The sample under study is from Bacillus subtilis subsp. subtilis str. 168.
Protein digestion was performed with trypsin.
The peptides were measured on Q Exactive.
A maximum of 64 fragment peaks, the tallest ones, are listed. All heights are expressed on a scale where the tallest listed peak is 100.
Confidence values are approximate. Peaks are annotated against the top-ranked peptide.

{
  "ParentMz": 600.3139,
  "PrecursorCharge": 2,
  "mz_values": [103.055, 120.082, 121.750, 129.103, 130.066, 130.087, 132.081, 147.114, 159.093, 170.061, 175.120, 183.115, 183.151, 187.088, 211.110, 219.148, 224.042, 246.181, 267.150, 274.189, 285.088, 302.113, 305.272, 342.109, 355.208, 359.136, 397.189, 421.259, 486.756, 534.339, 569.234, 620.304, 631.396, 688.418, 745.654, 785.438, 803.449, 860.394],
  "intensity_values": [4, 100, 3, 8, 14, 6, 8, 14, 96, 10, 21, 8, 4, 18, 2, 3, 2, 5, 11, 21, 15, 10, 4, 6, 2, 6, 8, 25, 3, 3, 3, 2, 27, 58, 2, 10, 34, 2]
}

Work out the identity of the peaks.
| m/z | ion |
|---|---|
| 120.082 | Imm-F |
| 159.093 | Imm-W |
| 175.120 | y1 |
| 183.115 | a2 |
| 211.110 | b2 |
| 274.189 | y2 |
| 302.113 | WD internal |
| 359.136 | WDG internal |
| 397.189 | b3 |
| 421.259 | y3 |
| 486.756 | y8-NH3^2 |
| 534.339 | y4 |
| 569.234 | b5 |
| 631.396 | y5 |
| 688.418 | y6 |
| 785.438 | y7-H2O |
| 803.449 | y7 |

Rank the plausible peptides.
(-17.03)-QVWDGPLFVR - 0.99

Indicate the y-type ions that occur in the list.
y1, y2, y3, y4, y5, y6 and y7.

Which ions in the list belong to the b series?
b2, b3 and b5.

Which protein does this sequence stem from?
NADPH dehydrogenase (namA, P54550), residues 206 to 215.